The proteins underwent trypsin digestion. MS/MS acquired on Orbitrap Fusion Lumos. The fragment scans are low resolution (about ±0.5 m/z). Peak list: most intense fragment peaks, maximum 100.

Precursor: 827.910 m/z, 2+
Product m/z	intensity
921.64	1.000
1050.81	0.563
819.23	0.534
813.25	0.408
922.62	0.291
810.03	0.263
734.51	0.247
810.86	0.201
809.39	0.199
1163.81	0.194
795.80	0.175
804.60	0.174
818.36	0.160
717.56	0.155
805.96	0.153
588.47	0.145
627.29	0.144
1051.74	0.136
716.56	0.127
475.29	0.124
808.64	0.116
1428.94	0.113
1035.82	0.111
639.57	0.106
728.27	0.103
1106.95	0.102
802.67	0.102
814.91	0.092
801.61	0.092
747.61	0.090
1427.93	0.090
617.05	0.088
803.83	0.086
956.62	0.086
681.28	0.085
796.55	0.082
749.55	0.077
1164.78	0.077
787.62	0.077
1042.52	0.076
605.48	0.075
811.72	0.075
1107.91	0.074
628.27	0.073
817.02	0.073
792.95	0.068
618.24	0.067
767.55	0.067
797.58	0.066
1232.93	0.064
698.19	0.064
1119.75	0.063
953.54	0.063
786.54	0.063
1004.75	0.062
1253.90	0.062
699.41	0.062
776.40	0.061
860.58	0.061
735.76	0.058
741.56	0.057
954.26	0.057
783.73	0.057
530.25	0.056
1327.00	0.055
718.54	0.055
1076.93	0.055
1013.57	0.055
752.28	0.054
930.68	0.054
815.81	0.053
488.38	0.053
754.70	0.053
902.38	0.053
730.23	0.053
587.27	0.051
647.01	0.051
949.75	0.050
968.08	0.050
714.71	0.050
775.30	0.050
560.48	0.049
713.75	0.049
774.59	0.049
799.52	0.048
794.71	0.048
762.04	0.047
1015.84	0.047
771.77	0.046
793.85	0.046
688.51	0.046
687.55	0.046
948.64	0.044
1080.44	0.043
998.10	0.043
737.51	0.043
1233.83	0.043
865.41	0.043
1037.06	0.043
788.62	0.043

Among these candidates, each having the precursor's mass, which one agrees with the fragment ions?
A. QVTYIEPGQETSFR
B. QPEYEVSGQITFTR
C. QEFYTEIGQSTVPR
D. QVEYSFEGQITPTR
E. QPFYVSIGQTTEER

A = QVTYIEPGQETSFR.

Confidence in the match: confident, 98%
Interpreted peaks: 475.29 b4-NH3, 588.47 b5-NH3, 605.48 b5, 639.57 y5, 716.56 b6-H2O, 717.56 b6-NH3, 718.54 b6-NH3 M+1, 734.51 b6, 749.55 y6-H2O, 767.55 y6, 819.23 precursor-H2O^2, 921.64 y8, 922.62 y8 M+1, 1050.81 y9, 1051.74 y9 M+1, 1163.81 y10, 1164.78 y10 M+1, 1427.93 y12